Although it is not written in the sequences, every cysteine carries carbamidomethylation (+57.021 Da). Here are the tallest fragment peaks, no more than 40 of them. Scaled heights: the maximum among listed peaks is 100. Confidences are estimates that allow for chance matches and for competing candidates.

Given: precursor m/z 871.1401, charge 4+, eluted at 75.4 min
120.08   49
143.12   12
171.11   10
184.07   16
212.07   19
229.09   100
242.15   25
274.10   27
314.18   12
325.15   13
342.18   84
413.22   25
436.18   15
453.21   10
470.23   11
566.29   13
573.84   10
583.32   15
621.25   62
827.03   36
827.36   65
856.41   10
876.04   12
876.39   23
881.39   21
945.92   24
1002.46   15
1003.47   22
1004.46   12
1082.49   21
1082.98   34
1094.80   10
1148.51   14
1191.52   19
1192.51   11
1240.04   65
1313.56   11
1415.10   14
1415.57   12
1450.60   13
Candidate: NNLAGIASDFPSMCLESN[Deamidated]LSSCKHLPCCGKL
Match probability: 90%
Alternative assignments: none
PTMs: deamidation on N18; Formula: C144H233N41O49S5; Theoretical neutral mass: 3480.5604 Da; Mass error: -8.4 ppm; Organism: Homo sapiens; Order not shown by the fragments: A7-D9, S12-M13, S17-L31
Assignments:
120.08   49 <imm(F)>
143.12   12 <internal-GI-CO>
171.11   10 <internal-GI>
184.07   16 <n/a>
212.07   19 <b(2)-NH3>
229.09   100 <b(2)>
242.15   25 <internal-LAG>
274.10   27 <internal-ASD>
314.18   12 <a(3)>
325.15   13 <b(3)-NH3>
342.18   84 <b(3)>
413.22   25 <b(4)>
436.18   15 <n/a>
453.21   10 <b(5)-NH3>
470.23   11 <b(5)>
566.29   13 <b(6)-NH3>
573.84   10 <n/a>
583.32   15 <b(6)>
621.25   62 <n/a>
827.03   36 <y(21)(3+)>
827.36   65 <y(21)(3+) 13C>
856.41   10 <b(9)>
876.04   12 <y(22)(3+)>
876.39   23 <n/a>
881.39   21 <y(15)(2+)>
945.92   24 <y(16)(2+)>
1002.46   15 <y(17)(2+)>
1003.47   22 <b(10)>
1004.46   12 <n/a>
1082.49   21 <y(18)(2+)>
1082.98   34 <y(18)(2+) 13C>
1094.80   10 <n/a>
1148.51   14 <n/a>
1191.52   19 <y(20)(2+)>
1192.51   11 <n/a>
1240.04   65 <y(21)(2+)>
1313.56   11 <y(22)(2+)>
1415.10   14 <n/a>
1415.57   12 <n/a>
1450.60   13 <n/a>

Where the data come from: The sample is from Homo sapiens. Sample conditions: strain: Jurkat; extract: K-GG peptide immunoprecipitation; method: SILAC triple labelling (light/medium/heavy), basic reversed-phase fractionation; fraction: basic reversed-phase fraction 5. Acquired with HCD fragmentation.